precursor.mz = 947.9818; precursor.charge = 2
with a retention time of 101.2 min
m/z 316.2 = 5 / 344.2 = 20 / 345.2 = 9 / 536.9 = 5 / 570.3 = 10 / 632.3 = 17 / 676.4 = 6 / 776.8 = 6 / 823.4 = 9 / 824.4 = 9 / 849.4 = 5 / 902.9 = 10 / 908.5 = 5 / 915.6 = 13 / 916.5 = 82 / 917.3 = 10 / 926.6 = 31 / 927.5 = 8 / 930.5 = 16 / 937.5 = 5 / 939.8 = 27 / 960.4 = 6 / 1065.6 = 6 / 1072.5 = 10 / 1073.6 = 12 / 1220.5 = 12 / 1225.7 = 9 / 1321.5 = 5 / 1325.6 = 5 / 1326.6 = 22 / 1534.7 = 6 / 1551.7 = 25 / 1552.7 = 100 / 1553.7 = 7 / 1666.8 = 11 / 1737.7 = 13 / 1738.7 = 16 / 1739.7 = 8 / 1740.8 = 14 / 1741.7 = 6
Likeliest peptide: [TMT6plex]-NPETC[Carbamidomethyl]QLFTTELGR, highly likely
Mods: a TMT 6/10/11-plex tag on the N-terminus and carbamidomethylation on C5; Theoretical neutral mass: 1893.9458 Da; Bonds covered: 5 of 13; Precursor neutral mass: 1893.949 Da
Peak assignments: p-NH3++ (939.8), y13 (1551.7), b1 (344.2), b3 (570.3), b7 (1072.5), y3 (345.2), y7 (823.4), y6 (676.4), y13++ (776.8), y13-NH3 (1534.7), y11 (1325.6), a1 (316.2)

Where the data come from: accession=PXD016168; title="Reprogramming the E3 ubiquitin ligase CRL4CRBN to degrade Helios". Biological source: Homo sapiens. Proteins were subjected to digestion with trypsin. MS2 spectra: CID, acquired on Orbitrap Fusion Lumos. Fragment masses are of low resolution, good to about 0.5 m/z.